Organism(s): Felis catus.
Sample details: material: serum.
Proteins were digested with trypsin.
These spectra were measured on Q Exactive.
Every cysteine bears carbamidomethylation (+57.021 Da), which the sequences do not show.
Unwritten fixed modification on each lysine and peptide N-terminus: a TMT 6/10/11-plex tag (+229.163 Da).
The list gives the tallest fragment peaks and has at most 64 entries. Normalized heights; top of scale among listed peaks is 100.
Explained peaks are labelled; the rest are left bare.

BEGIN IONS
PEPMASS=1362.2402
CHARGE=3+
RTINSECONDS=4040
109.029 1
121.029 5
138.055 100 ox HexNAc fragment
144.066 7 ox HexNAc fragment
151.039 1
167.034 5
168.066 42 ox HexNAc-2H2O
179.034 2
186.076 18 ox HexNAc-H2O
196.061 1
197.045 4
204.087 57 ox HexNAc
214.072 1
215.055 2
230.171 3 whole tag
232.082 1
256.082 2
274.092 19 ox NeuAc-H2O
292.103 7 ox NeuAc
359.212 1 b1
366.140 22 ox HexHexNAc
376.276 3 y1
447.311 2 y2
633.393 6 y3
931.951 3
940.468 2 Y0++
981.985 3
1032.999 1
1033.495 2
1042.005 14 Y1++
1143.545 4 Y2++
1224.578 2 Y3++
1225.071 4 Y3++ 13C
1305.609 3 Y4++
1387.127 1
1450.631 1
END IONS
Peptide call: ENTGGN(HexNAc4Hex5NeuAc2)NSEDWAK [90%]
Calculated mass: 4083.6838 Da | Precursor mass error: +3.7 ppm | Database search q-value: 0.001 | Protein match: Serotransferrin (TF, A0ABI7XZV6) | Protein positions: 569-581 | Neutral mass: 4083.699 Da | Order not fixed by the main ion series: N2-D10